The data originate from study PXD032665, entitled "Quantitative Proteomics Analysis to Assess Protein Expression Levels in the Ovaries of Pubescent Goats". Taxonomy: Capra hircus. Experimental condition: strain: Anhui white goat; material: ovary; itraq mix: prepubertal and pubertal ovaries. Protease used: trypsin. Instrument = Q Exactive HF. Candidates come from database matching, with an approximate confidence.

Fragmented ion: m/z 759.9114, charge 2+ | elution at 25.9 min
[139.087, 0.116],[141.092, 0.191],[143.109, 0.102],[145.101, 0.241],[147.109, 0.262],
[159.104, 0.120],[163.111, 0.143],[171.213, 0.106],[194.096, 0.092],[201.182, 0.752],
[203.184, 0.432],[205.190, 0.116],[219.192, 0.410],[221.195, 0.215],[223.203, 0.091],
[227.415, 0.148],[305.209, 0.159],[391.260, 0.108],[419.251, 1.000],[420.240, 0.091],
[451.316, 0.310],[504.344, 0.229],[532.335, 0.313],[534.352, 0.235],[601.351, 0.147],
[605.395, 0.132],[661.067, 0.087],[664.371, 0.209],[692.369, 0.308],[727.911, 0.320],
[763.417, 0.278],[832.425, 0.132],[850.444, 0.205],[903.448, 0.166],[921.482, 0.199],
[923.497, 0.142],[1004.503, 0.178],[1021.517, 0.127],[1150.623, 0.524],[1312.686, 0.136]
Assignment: [iTRAQ8plex]-NLC[Carbamidomethyl]ASAM[Oxidation]K[iTRAQ8plex]
Probability: 99%
Formula: C49[13C]14H111N17[15N]2O19S2
Monoisotopic mass: 1517.8155 Da
Precursor mass error: -4.8 ppm
Explained intensity: 46%
Fragment annotation: {"391.260": "a1", "419.251": "b1", "451.316": "y1", "504.344": "a2", "532.335": "b2", "534.352": "y2-CH4SO", "605.395": "y3-CH4SO", "664.371": "a3", "692.369": "b3", "727.911": "parent-CH4SO^2", "763.417": "b4", "832.425": "b5-H2O", "850.444": "b5", "903.448": "b6-H2O", "921.482": "b6", "923.497": "y6-CH4SO"}